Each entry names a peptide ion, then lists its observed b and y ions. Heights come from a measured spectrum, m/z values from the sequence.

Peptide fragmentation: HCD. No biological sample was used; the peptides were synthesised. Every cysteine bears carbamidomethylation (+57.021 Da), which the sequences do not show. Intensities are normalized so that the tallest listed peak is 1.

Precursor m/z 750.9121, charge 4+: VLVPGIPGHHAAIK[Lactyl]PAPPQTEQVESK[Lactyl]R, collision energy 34
[175.119,0.44] y1
[213.160,1.00] b2
[312.228,0.10] b3
[375.235,0.03] y2
[462.267,0.18] y3
[591.310,0.37] y4
[637.323,0.10] y10++
[685.849,0.63] y11++
[690.378,0.22] y5
[818.437,0.30] y6
[947.479,0.14] y7
[1048.527,0.27] y8
[1176.585,0.06] y9
[1273.638,0.28] y10
[1370.691,0.26] y11

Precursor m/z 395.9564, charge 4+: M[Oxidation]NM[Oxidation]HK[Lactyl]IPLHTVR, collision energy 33
[175.119,0.65] y1
[241.482,0.03] y6+++
[256.651,0.58] y4++
[262.086,0.03] b2
[274.187,0.25] y2
[313.193,0.16] y5++
[361.719,0.70] y6++
[375.235,0.92] y3
[391.568,0.16] y9+++
[418.261,0.07] y7++
[512.294,1.00] y4
[625.378,0.25] y5
[722.431,0.49] y6
[835.515,0.06] y7
[1035.631,0.03] y8

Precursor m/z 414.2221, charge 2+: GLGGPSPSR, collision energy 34
[171.113,0.04] b2
[175.119,1.00] y1
[228.134,0.15] b3
[262.151,0.43] y2
[285.156,0.03] b4
[300.659,0.03] y6++
[382.208,0.04] b5
[469.241,0.02] b6
[543.289,0.02] y5
[566.293,0.10] b7
[600.310,0.22] y6
[653.325,0.09] b8

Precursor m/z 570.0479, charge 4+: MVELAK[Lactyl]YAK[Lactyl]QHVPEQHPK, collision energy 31
[147.113,0.28] y1
[231.116,0.32] b2
[244.166,1.00] y2
[255.145,0.18] y4++
[360.159,0.15] b3
[367.193,0.01] y9+++
[368.193,0.02] y6++
[372.702,0.01] b6++
[381.224,0.06] y3
[436.229,0.02] b10+++
[457.577,0.05] y11+++
[473.243,0.16] b4
[486.257,0.03] y8++
[509.283,0.03] y4
[511.932,0.04] y12+++
[544.280,0.15] b5
[547.289,0.01] b13+++
[550.286,0.07] y9++
[590.303,0.11] b14+++
[602.316,0.04] y14+++
[650.344,0.36] y10++
[685.862,0.24] y11++
[735.378,0.30] y6
[744.396,0.07] b6
[767.394,0.43] y12++
[834.447,0.08] y7
[867.452,0.07] y13++
[902.971,0.08] y14++
[971.506,0.10] y8

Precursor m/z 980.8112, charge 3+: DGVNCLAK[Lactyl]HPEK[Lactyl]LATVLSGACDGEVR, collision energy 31
[173.056,0.11] b2
[175.119,0.76] y1
[272.124,0.55] b3
[274.187,0.92] y2
[386.167,0.44] b4
[403.230,0.05] y3
[403.677,0.35] y7++
[432.187,0.04] y8++
[460.251,1.00] y4
[465.721,0.08] b8++
[475.703,0.07] y9++
[575.278,0.32] y5
[803.898,0.04] b13++
[806.346,0.07] y7
[863.368,0.52] y8
[1005.999,0.05] y18++
[1106.057,0.05] y19++
[1162.552,0.14] y11
[1198.118,0.02] y21++
[1334.637,0.05] y13
[1335.155,0.02] y23++
[1383.657,0.06] b25++
[1647.837,0.06] y15
[1677.827,0.02] b14

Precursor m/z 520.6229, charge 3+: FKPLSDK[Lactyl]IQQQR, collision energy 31
[175.119,0.33] y1
[287.173,0.01] b5++
[303.178,0.11] y2
[336.693,0.03] y5++
[373.223,0.02] b3
[431.236,0.44] y3
[436.751,0.02] y6++
[444.745,0.06] b7++
[486.307,0.01] b4
[494.265,0.03] y7++
[501.287,0.01] b8++
[559.295,1.00] y4
[565.316,0.03] b9++
[573.340,0.03] b5
[629.346,0.03] b10++
[642.849,0.07] y10++
[672.379,0.28] y5
[688.366,0.04] b6
[872.495,0.03] y6
[888.483,0.20] b7
[987.522,0.05] y7
[1001.567,0.02] b8
[1074.554,0.14] y8
[1187.638,0.01] y9

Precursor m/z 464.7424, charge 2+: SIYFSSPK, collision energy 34
[147.113,0.48] y1
[201.123,0.46] b2
[244.166,0.97] y2
[331.198,0.34] y3
[418.230,0.43] y4
[565.298,0.38] y5
[728.361,1.00] y6

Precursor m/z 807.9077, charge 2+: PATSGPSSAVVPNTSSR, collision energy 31
[169.097,0.27] b2
[175.119,0.04] y1
[262.151,0.01] y2
[270.145,0.19] b3
[349.183,0.07] y3
[357.177,0.10] b4
[414.198,0.07] b5
[450.231,0.02] y4
[511.251,0.02] b6
[564.274,0.01] y5
[598.283,0.01] b7
[601.312,0.07] y12++
[629.823,0.02] y13++
[661.326,1.00] y6
[685.315,0.02] b8
[723.863,0.02] y15++
[756.352,0.05] b9
[760.395,0.20] y7
[855.421,0.14] b10
[859.463,0.27] y8
[930.500,0.21] y9
[954.489,0.14] b11
[1017.532,0.08] y10
[1104.564,0.07] y11
[1165.585,0.01] b13
[1201.617,0.43] y12
[1258.639,0.18] y13
[1345.671,0.10] y14
[1446.718,0.02] y15
[1517.755,0.03] y16

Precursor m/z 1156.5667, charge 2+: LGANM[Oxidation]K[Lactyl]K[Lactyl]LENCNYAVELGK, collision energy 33
[147.113,0.27] y1
[171.113,0.11] b2
[204.134,0.57] y2
[317.218,0.77] y3
[446.261,1.00] y4
[545.329,0.62] y5
[616.366,0.43] y6
[1053.503,0.26] y9
[1167.546,0.36] y10
[1296.589,0.75] y11
[1409.673,0.73] y12
[1609.789,0.41] y13